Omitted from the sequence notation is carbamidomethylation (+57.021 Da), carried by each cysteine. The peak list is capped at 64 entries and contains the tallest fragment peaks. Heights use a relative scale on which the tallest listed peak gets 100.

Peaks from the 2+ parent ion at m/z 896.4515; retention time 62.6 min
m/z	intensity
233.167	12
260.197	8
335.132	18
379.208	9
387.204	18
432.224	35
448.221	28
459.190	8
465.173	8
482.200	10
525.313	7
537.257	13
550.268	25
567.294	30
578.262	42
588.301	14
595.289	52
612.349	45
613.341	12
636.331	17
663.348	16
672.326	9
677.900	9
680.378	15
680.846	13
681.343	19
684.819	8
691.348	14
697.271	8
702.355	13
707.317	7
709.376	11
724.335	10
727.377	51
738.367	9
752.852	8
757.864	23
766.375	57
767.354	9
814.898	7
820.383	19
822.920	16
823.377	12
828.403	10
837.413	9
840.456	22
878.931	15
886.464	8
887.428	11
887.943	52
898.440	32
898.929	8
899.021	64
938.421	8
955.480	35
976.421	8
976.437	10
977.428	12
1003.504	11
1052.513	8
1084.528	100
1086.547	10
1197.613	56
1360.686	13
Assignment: FLGNYIEDIDSHQLK
Certainty: confident
Modifications: none | Chemical formula: C81H122N20O26 | Theoretical neutral mass: 1790.8839 Da
Ions assigned:
* 260.197 = y2
* 525.313 = y4
* 612.349 = y5
* 727.377 = y6
* 840.456 = y7
* 955.480 = y8
* 1084.528 = y9
* 1197.613 = y10
* 1360.686 = y11
* 680.846 = y11++
* 766.375 = y13++
* 822.920 = y14++
* 432.224 = b4
* 595.289 = b5
* 837.413 = b7
* 709.376 = y6-H2O
* 672.326 = y11-NH3++
* 578.262 = b5-NH3
* 691.348 = b6-NH3
* 820.383 = b7-NH3
* 757.864 = b13-H2O++
* 814.898 = b14-NH3++
* 233.167 = a2
* 567.294 = a5
* 887.428 = prec-H2O++
* 887.943 = prec-NH3++
* 379.208 = HQL internal
* 448.221 = LGNY internal
* 681.343 = y11++ iso1

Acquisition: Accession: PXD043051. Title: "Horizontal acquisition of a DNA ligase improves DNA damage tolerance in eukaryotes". The sample originates from Adineta vaga. Sample details: material: whole animal soluble protein extract. Digested with trypsin. The mass spectrometer used for acquisition was timsTOF Pro.